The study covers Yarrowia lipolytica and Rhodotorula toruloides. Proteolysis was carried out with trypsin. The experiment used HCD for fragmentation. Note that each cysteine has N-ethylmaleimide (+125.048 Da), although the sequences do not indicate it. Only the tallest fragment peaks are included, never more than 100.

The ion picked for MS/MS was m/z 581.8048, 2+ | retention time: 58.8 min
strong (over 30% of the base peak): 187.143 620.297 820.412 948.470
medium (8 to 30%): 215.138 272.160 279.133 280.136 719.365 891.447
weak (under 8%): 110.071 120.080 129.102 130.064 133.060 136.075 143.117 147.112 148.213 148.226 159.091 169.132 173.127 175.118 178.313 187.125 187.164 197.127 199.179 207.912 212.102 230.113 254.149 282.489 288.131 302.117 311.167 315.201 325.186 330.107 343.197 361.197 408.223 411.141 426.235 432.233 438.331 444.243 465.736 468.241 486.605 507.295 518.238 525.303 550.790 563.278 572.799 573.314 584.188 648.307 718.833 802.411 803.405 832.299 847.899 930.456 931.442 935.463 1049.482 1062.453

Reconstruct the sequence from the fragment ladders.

In neutral form, the 2+ precursor at m/z 581.8048 has a mass of 1161.595 Da.

y series, C-terminal end first, starting from the mass of water plus a proton (19.018):
y1 175.118: +156.100 = R
y2 361.197: +186.079 = W
y3 432.233: +71.036 = A
y4 563.278: +131.045 = M
y5 620.297: +57.019 = G
y6 719.365: +99.068 = V
y7 820.412: +101.047 = T
y8 891.447: +71.035 = A
y9 948.470: +57.023 = G
Gap between the last y ion and the whole peptide (MH+): 214.13 = possibly L/I + T

b series, read from the N-terminus, beginning at a proton (1.007):
b2 215.138: +214.131 = possibly L/I + T
b3 272.160: +57.022 = G
b4 343.197: +71.037 = A
b5 444.243: +101.046 = T
b 802.411: +358.168 = an open gap
Last b ion to MH+ minus water: 342.18 = possibly R + W

That gives [214.131]GATVGMAWR; these steps do not settle the rest.

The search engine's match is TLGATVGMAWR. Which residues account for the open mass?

Gap 214.131 -> TL (214.132)
Calculated mass 1161.596 Da; observed 1161.595 Da.

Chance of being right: 0.99
Assignments: {"W immonium": 159.09, "y1+": 175.12, "a2+": 187.14, "b2-H2O+": 197.13, "int GAT-H2O": 212.10, "b2+": 215.14, "int GAT": 230.11, "b3-H2O+": 254.15, "b3+": 272.16, "a4+": 315.20, "b4-H2O+": 325.19, "b4+": 343.20, "y2+": 361.20, "b5-H2O+": 426.24, "y3+": 432.23, "b5+": 444.24, "y9-H2O++": 465.74, "b6-H2O+": 525.30, "y4+": 563.28, "prec-H2O++": 572.80, "y5+": 620.30, "y6+": 719.37, "b9+": 802.41, "y7+": 820.41, "y8+": 891.45, "y9-H2O+": 930.46, "y9-NH3+": 931.44, "y9+": 948.47}